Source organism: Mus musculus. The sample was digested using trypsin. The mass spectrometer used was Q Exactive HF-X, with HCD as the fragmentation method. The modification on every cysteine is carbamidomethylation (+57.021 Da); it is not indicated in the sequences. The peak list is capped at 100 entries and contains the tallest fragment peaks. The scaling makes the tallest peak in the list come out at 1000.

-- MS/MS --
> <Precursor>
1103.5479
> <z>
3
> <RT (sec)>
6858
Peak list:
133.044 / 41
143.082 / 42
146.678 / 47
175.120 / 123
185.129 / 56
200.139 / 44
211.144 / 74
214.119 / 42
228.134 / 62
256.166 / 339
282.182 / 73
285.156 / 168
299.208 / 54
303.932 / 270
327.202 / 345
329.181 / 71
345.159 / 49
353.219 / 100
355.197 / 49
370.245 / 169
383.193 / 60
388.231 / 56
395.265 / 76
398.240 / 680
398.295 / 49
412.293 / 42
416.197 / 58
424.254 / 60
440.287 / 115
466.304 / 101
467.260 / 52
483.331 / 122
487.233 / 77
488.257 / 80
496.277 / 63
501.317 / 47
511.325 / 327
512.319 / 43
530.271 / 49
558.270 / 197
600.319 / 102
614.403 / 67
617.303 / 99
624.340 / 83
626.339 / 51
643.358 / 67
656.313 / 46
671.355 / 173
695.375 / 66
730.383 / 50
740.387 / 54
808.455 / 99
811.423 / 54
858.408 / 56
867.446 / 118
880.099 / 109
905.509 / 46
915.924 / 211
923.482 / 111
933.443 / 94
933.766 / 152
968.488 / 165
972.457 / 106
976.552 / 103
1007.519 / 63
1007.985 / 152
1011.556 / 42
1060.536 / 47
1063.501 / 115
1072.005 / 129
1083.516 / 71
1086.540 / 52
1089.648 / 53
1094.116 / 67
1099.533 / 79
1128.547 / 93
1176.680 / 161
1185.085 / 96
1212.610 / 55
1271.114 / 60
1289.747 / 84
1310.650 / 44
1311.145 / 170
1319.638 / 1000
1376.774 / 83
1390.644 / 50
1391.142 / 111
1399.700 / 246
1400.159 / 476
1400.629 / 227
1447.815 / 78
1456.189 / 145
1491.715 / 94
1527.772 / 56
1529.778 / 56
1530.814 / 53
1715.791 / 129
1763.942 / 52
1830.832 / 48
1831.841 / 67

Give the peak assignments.
y1 +R 175.120 | y4 +AQN 488.257 | y5 +E 617.303 | y6 +L 730.383 | y7 +H 867.446 | y8 +T 968.488 | y9 +M 1099.533 | y10 +L 1212.610 | y15 1715.791 | y15++ 858.408 | y16 +N[Deamidated] 1830.832 | y16++ 915.924 | y17++ +I 972.457 | y18++ +A 1007.985 | y19++ +Q 1072.005 | y20++ +I 1128.547 | y21++ +L 1185.085 | y23++ +GD 1271.114 | y24++ +P 1319.638 | y26++ +LC 1456.189 | y27++ +A 1491.715 | b2 +AA 143.082 | b3 +L 256.166 | b4 +A 327.202 | b5 +A 398.240 | b6 +L 511.325 | b7 +C 671.355 | y19-NH3++ 1063.501 | y24-H2O++ 1310.650 | y24-NH3++ 1311.145 | y25-H2O++ 1390.644 | y25-NH3++ 1391.142 | a4 299.208 | a5 370.245 | a6 483.331 | a7 643.358 | internal AL 185.129 | internal ALC 345.159 | internal PGDL 383.193 | internal AALC 416.197 | internal PGDLI 496.277 | imm(C(cam)) 133.044 | y16 13C 1831.841

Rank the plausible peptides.
AALAALCPGDLIQAIN[Deamidated]GESTELMTHLEAQNR
Confidence in the match: very strong, 99%

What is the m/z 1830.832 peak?
Ion y16 is the peak at m/z 1830.832: the last 16 residues (NGESTELMTHLEAQNR), charge 1+.

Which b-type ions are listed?
b2, b3, b4, b5, b6 and b7.

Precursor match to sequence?
The m/z should be 1103.5465 in theory, so the error is +1.3 ppm.

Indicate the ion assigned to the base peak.
Ion: y24++. m/z: 1319.638. Corresponds to the last 24 residues (PGDLIQAINGESTELMTHLEAQNR), charge 2+.